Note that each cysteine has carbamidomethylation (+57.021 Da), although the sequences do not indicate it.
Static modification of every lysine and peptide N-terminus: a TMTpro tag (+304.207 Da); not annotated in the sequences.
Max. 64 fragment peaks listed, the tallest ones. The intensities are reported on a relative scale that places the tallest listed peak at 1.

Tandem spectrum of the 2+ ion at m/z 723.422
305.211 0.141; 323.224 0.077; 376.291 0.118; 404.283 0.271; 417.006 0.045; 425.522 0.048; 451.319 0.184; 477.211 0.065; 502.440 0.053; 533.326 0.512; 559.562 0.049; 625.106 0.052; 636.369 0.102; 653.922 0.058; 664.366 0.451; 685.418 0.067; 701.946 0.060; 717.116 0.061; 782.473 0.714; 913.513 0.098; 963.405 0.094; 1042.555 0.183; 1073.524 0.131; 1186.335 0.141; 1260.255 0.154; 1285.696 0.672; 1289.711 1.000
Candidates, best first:
1. VEMPSFK	98%
Monoisotopic mass: 1444.8245 Da
Backbone bonds with an ion: 5 of 6
From protein: Protein AHNAK2 (AHNAK2, Q8IVF2)
Organism: Homo sapiens
Measured neutral mass: 1444.829 Da
Peaks accounted for:
- 782.47: y4
- 533.33: b2
- 664.37: b3
- 404.28: b1
- 451.32: y1
- 1042.56: y6
- 376.29: a1
- 636.37: a3
- 913.51: y5
- 685.42: y3

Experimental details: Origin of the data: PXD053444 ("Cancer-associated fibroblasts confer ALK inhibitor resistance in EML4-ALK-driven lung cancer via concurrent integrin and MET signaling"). Source species: Homo sapiens. The study asks how cancer-associated fibroblasts make EML4-ALK-driven non-small cell lung cancer cells resistant to ALK kinase inhibitors. Cell-type-specific labelling with amino acid precursors (CTAP) was combined with TMTpro 16-plex expression proteomics to compare cancer cells in monoculture and in coculture with fibroblasts, treated with vehicle (DMSO) or an ALK inhibitor, with 4 replicates each. All runs here are high-pH fractions of one multiplexed pool. Sample details: run type: fraction series; extract: whole proteome (no phospho-enrichment); tmt channels: vehicle (DMSO) or ALK inhibitor (AL1), monoculture or coculture with fibroblasts, 4 replicates each; fraction: 20. Digestion was done with trypsin. Instrument used: Q Exactive.